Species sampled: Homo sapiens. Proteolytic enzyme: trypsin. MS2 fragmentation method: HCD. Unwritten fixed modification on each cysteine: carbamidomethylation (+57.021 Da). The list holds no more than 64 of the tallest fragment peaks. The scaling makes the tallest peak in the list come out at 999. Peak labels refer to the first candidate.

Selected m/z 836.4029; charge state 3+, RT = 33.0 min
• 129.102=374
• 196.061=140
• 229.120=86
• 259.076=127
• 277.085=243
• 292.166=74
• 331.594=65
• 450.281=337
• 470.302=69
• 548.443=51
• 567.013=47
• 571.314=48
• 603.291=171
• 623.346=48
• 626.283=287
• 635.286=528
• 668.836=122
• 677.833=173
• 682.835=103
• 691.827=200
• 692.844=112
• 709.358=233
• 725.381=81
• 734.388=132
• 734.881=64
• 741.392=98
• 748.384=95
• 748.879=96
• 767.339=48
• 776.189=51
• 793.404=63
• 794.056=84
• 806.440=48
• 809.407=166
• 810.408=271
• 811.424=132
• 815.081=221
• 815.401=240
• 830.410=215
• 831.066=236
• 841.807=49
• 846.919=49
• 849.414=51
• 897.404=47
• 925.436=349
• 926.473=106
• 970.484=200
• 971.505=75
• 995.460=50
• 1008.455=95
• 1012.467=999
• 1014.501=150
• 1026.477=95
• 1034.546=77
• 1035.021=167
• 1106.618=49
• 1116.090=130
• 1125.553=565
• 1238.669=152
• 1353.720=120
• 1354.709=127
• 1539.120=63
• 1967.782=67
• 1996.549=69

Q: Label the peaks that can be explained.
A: y1-H2O (129.102), internal DL (229.120), b2-H2O (259.076), b2 (277.085), internal YK (292.166), y3 (450.281), b10-H2O++ (626.283), b10++ (635.286), b11++ (691.827), y6 (709.358), y13++ (741.392), y7 (810.408), precursor-H2O+++ (830.410), b7 (897.404), y8 (925.436), y17++ (970.484), y9 (1012.467), y10 (1125.553)

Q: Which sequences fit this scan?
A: EM[Oxidation]YKTDLEKDIISDTSGDFRK
Match probability: 99%

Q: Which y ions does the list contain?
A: y3, y6, y7, y8, y9, y10, y13 and y17.

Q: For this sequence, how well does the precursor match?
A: The mass error is -1.1 ppm, as the calculated m/z is 836.4039.

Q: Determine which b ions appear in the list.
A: b2, b7, b10 and b11.

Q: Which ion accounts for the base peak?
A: m/z 1012.467 corresponds to y9, i.e. the last 9 residues (SDTSGDFRK), charge 1+.